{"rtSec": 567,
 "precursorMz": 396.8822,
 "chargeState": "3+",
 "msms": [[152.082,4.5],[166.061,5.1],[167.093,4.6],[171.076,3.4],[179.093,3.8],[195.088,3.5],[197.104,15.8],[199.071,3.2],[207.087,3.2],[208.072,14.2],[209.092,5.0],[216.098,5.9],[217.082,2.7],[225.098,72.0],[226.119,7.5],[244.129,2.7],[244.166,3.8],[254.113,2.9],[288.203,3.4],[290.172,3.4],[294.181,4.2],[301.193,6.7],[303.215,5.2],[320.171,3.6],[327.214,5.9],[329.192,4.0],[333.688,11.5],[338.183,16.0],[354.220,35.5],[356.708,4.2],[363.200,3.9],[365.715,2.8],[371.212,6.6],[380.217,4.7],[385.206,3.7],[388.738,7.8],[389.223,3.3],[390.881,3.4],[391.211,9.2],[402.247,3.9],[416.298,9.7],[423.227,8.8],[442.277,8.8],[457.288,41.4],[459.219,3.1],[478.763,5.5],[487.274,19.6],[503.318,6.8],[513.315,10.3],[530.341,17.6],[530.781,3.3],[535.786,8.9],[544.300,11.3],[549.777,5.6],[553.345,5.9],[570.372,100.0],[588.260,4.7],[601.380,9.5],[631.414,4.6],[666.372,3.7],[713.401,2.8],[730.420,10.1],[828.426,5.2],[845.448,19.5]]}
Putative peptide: TNKDEANIRK, very strong
PTMs: none
Calculated monoisotopic mass: 1187.6258 Da
Share of listed intensity explained: 29%
Bond coverage: 8 of 9
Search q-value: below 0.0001
Species: Aquifex aeolicus
Neutral mass: 1187.625 Da
Residues whose order the peaks leave open: R9-K10
Fragment ions: 487.274 [y8^2], 845.448 [y7], 530.341 [y4], 544.300 [y9^2], 513.315 [y4-NH3], 730.420 [y6], 416.298 [y3], 601.380 [y5], 391.211 [p-NH3^3], 535.786 [y9-NH3^2], 423.227 [y7^2], 301.193 [y5^2], 216.098 [b2], 478.763 [y8-NH3^2], 828.426 [y7-NH3], 303.215 [y2], 588.260 [b5], 356.708 [y6-H2O^2], 363.200 [y9^3], 390.881 [p-H2O^3], 199.071 [b2-NH3], 459.219 [b4], 365.715 [y6^2]

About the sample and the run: The sample was prepared from Aquifex aeolicus. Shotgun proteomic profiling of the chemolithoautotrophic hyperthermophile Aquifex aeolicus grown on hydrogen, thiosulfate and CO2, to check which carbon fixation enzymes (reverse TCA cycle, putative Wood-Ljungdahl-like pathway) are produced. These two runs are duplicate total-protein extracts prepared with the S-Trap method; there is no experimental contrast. Sample details: strain: VF5; material: cells; medium: SME mineral medium with H2/CO2 and thiosulfate; time: late exponential phase; extract: soluble fraction. The protein sample was treated with trypsin for digestion. Run on Q Exactive, fragmented with HCD.